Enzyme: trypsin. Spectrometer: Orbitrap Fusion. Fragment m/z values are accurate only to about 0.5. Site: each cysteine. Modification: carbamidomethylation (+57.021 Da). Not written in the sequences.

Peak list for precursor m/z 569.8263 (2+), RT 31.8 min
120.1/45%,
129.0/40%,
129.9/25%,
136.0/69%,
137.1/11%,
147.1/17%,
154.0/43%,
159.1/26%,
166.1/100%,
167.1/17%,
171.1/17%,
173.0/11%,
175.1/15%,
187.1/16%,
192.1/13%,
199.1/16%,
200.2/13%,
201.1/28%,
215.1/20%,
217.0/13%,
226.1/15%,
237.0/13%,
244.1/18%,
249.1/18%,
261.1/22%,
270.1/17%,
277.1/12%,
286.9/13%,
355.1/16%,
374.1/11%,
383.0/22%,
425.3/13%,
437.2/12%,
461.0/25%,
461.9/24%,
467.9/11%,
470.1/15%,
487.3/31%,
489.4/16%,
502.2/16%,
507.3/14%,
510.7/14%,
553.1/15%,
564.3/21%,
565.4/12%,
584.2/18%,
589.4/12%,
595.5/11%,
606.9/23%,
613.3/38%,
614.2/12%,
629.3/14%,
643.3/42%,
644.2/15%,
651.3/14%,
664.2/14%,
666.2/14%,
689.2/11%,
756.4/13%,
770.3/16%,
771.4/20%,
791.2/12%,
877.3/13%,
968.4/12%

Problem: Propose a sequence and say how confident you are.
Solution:
1) [Gln->pyro-Glu]-QAAELGVLLNK - 99%

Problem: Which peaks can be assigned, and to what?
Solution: y6 at 643.3, y1-18 at 129.0, y4 at 487.3, b4 at 383.0, y2 at 261.1, y2-17 at 244.1, y1 at 147.1, a4 at 355.1, y6 isotope at 644.2, b6 at 553.1, a3 at 226.1, y7 at 756.4, b3-17 at 237.0, y3 at 374.1